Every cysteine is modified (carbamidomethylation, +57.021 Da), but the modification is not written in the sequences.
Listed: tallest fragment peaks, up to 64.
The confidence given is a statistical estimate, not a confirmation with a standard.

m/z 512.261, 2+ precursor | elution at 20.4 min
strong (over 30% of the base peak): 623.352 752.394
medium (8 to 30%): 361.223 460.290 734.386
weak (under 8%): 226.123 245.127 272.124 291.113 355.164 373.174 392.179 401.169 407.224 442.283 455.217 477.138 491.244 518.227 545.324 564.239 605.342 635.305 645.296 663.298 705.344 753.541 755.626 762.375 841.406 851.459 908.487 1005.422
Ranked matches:
#1 N(deam)GVEYVVSR, 99%
Modifications: deamidation on N1
Chemical formula: C44H70N12O16
Calculated mass: 1022.5033 Da
Bonds covered: 7 of 8
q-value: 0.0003
Protein: NADH dehydrogenase iron-sulfur protein 7 (AM587_10000696, W2HUF9)
Location: 50-58
Measured neutral mass: 1022.507 Da
Fragment matches:
  245.127 y2-NH3
  272.124 b3
  361.223 y3
  373.174 a4
  401.169 b4
  442.283 y4-H2O
  460.290 y4
  564.239 b5
  605.342 y5-H2O
  623.352 y5
  635.305 a6
  645.296 b6-H2O
  663.298 b6
  734.386 y6-H2O
  752.394 y6
  762.375 b7
  851.459 y7
  908.487 y8

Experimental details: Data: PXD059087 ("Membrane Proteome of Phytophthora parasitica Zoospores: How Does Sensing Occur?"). Origin (species): Phytophthora nicotianae. The sample: material: zoospore flagella membrane fraction; time: zoospore stage; medium: V8 liquid medium, then 2% water agar for 7 days, zoospores released in water; extract: membrane-enriched (Mem-PER), SDS-PAGE gel band in-gel tryptic digest. Protein cleavage by trypsin. The peptides were measured on timsTOF Pro.